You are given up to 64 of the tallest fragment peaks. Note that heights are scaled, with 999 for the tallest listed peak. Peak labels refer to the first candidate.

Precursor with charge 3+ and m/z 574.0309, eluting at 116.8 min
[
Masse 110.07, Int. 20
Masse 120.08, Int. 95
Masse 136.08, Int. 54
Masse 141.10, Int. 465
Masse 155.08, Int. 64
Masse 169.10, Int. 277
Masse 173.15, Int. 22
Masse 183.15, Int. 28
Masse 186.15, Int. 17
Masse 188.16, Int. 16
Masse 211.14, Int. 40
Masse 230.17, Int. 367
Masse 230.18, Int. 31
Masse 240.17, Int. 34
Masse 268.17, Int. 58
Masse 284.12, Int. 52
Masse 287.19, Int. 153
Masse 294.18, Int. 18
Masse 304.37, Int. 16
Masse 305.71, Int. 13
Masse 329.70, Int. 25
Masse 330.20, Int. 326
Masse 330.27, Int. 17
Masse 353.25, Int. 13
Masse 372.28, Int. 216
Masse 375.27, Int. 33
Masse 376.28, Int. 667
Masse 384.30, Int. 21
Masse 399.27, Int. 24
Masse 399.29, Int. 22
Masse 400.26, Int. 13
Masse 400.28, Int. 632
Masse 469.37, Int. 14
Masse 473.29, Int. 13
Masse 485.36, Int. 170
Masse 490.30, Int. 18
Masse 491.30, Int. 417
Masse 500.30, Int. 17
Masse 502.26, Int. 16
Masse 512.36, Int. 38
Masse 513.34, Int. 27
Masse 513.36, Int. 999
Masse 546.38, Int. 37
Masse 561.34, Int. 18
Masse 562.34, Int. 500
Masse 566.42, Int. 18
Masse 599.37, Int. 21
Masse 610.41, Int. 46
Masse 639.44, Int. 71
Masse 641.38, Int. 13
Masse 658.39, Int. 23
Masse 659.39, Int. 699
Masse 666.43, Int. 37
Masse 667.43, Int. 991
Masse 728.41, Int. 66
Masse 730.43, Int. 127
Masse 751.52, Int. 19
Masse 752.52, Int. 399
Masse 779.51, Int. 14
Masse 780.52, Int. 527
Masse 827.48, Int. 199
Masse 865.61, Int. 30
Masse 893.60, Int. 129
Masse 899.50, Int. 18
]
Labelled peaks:
  376.28 y1 +K(tmt)
  491.30 y2 +D
  562.34 y3 +A
  659.39 y4 +P
  330.20 y4^2+
  730.43 y5 +A
  827.48 y6 +P
  287.19 b1 +(tmt)-G
  400.28 b2 +L
  513.36 b3 +L
  610.41 b4 +P
  667.43 b5 +G
  780.52 b6 +L
  893.60 b7 +L
  473.29 y2-H2O
  641.38 y4-H2O
  372.28 a2
  485.36 a3
  639.44 a5
  752.52 a6
  865.61 a7
  141.10 internal PA-CO
  155.08 internal PG
  169.10 internal PA
  183.15 internal LP-CO
  211.14 internal LP
  268.17 internal LPG
  284.12 internal PAD
  230.17 whole tag
Likeliest peptide: (tmt)-GLLPGLLPAPADK(tmt) [high, 99%]
Share of listed intensity explained: 91%; Cleavages seen: 12 of 12; Residues whose order the peaks leave open: none

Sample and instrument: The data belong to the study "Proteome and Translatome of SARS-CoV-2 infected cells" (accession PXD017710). This one is from Homo sapiens. Sample details: run type: fraction series; material: cells; fraction: 7. Digested with trypsin. Fragmentation by HCD; spectra measured on Q Exactive HF.